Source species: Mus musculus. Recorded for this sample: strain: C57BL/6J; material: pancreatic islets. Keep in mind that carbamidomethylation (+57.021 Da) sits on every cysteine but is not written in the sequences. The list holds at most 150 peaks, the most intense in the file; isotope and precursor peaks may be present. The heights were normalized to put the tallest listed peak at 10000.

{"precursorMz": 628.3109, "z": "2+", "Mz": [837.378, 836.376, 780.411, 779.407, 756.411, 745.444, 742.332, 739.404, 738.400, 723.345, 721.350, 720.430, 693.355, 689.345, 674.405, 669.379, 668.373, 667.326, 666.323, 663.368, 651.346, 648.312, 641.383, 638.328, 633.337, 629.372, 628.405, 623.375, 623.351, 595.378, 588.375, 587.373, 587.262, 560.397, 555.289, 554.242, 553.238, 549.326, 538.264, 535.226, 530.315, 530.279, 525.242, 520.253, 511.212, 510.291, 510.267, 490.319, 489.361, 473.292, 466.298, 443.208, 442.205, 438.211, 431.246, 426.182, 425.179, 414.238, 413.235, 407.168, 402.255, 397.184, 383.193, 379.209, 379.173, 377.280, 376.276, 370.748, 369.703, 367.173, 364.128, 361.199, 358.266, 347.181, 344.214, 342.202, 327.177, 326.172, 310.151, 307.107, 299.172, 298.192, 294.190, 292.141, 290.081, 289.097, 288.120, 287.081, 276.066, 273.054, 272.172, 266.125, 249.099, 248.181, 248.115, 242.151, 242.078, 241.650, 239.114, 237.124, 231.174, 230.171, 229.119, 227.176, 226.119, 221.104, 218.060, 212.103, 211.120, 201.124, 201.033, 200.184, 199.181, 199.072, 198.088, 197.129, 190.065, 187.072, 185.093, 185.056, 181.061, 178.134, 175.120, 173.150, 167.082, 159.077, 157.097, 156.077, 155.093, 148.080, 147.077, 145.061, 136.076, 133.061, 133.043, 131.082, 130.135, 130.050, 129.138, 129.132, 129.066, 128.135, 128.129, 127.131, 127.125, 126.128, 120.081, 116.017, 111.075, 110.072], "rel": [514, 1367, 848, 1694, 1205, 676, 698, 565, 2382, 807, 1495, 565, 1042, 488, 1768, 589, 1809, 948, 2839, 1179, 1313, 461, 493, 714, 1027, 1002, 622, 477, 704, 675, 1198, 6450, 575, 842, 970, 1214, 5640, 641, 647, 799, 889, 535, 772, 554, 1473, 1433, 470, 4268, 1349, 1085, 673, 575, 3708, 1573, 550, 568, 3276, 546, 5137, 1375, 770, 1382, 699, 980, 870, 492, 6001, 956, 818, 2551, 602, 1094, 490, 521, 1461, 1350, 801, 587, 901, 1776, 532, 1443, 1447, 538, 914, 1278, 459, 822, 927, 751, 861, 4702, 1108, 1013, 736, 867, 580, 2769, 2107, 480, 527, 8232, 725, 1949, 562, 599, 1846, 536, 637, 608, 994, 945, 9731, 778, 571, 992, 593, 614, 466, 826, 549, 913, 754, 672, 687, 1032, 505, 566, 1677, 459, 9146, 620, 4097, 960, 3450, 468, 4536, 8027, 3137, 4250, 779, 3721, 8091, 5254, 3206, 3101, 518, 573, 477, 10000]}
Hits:
1. LLN(+0.98)ATHQIGCQ: 0.99
Monoisotopic mass: 1254.6027 Da
Explained intensity: 30%
Protein: Nicastrin (Ncstn, P57716)
Observed mass: 1254.607 Da
Peak annotations: 147.077 -> y1, 307.107 -> y2, 364.128 -> y3, 742.332 -> y6, 227.176 -> b2, 342.202 -> b3, 413.235 -> b4, 651.346 -> b6, 779.407 -> b7, 129.066 -> y1-H2O, 130.050 -> y1-NH3, 289.097 -> y2-H2O, 290.081 -> y2-NH3, 633.337 -> b6-H2O, 199.181 -> a2, 623.351 -> a6, 288.120 -> N(+0.98)AT internal, 292.141 -> ATH-H2O internal, 299.172 -> QIG internal, 310.151 -> ATH internal, 367.173 -> THQ internal, 379.209 -> HQI internal, 425.179 -> N(+0.98)ATH internal, 438.211 -> ATHQ internal, 110.072 -> immonium H, 133.043 -> immonium C(cam), 111.075 -> immonium H isotope, 148.080 -> y1 isotope, 200.184 -> a2 isotope, 414.238 -> b4 isotope, 426.182 -> N(+0.98)ATH internal isotope, 780.411 -> b7 isotope